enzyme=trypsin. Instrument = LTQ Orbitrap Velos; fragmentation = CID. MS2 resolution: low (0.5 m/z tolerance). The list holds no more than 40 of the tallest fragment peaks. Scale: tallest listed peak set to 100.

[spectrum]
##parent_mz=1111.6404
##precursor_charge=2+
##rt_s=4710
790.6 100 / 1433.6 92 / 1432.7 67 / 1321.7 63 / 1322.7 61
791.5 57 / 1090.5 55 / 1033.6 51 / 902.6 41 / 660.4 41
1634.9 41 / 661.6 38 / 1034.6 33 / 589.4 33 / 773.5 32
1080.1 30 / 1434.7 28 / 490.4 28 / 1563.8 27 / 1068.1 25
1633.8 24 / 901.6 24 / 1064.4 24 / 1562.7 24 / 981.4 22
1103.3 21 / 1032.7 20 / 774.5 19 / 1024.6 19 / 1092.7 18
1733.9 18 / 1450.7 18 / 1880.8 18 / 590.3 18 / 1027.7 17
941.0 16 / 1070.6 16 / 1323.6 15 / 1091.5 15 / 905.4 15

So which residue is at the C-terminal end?
The residue is lysine (K).

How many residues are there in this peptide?
Residue count: 13.

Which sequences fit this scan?
1. [+229.1629]-LFVALQGC[+125.0477]MDK[+229.1629]GK[+229.1629] (high, 99%)

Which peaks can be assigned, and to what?
490.4 b2 | 589.4 b3 | 660.4 b4 | 773.5 b5 | 774.5 b5 iso1 | 790.6 y3 | 791.5 y3 iso1 | 901.6 b6 | 941.0 y12^2+ | 1321.7 y7 | 1322.7 y7 iso1 | 1432.7 b10 | 1562.7 y9 | 1563.8 y9 iso1 | 1633.8 y10

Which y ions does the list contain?
y3, y7, y9, y10 and y12.

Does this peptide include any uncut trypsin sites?
Yes, 1: after K11.